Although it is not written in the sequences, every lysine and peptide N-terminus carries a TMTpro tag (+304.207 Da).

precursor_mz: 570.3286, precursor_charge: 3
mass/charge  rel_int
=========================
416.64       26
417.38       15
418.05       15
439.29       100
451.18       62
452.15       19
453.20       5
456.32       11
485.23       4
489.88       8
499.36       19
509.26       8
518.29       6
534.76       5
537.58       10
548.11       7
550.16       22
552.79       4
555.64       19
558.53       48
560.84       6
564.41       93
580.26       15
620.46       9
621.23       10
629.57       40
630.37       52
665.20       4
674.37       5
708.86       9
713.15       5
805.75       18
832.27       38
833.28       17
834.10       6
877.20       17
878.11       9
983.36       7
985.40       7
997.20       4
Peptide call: AANIGTPDDVK
Match probability: 99%
Molecular formula: C62[13C]14H127N15[15N]4O24
Precursor error: -0.7 ppm
Explained intensity: 64%
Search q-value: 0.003
Measured neutral mass: 1707.964 Da
Cleavage: one end was not made by the enzyme
Identified fragments:
* 451.18 = y1
* 550.16 = y2
* 665.20 = y3
* 877.20 = y5
* 439.29 = y5 2+
* 489.88 = y6 2+
* 518.29 = y7 2+
* 674.37 = b4
* 832.27 = b6
* 416.64 = b6 2+
* 580.26 = b9 2+
* 629.57 = b10 2+
* 509.26 = y7-H2O 2+
* 456.32 = b7-H2O 2+
* 564.41 = prec-H2O 3+
* 452.15 = y1 isotope
* 833.28 = b6 isotope
* 878.11 = y5 isotope

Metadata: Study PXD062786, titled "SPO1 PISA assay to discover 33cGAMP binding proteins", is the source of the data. Sample from Bacillus phage SPO1. Sample conditions: material: phage-infected cell lysate; extract: soluble protein after heat treatment (PISA); multiplexed conditions: buffer control, 3′3′-cGAMP 200 µM, 3′3′-cGG 200 µM; heat gradient 48–58 °C. Digestion enzyme: trypsin. Peptides were fragmented with CID and the spectra were recorded on Orbitrap Eclipse. Fragment tolerance: 0.5 m/z.